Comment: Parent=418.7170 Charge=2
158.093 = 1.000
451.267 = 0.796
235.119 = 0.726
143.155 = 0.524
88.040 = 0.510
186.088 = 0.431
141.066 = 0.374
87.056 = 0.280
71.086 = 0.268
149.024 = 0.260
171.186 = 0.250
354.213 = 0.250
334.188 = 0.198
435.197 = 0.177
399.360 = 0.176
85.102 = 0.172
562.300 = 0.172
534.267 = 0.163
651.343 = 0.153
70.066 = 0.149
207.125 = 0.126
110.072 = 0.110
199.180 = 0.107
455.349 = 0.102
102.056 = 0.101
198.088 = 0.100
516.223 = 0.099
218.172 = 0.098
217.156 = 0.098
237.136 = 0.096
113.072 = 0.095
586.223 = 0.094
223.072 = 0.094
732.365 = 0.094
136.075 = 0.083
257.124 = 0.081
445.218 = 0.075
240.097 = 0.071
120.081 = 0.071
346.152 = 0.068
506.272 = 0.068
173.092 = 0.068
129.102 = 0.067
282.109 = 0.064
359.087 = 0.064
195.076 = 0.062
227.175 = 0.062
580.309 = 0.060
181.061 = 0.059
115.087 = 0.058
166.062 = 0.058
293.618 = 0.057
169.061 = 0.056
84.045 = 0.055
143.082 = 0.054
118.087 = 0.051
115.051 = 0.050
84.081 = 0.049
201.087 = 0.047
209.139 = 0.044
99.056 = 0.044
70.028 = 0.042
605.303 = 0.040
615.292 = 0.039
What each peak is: 70.07 (immonium P), 84.05 (immonium E-H2O), 87.06 (a1), 102.06 (immonium E), 110.07 (immonium H), 118.09 (y1), 158.09 (a2), 169.06 (b2-NH3), 186.09 (b2), 217.16 (y2), 240.10 (b3-NH3), 257.12 (b3), 334.19 (internal-PHV), 354.21 (y3), 435.20 (internal-AEPH), 451.27 (y4), 562.30 (y5-H2O), 580.31 (y5), 651.34 (y6)
Best candidate: NAAEPHVV
Confidence in the match: secure, 99%
Explained intensity: 42%
Bonds covered: 6 of 7
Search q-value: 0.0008
Taxon: Homo sapiens
Order not fixed by the main ion series: N1-A2

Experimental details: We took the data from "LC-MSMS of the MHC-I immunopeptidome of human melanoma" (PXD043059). The analysed material came from Homo sapiens. The sample: extract: MHC class I immunoprecipitated peptides. Which protease was used? None; the peptides were measured undigested. Tandem mass spectra were obtained on orbitrap.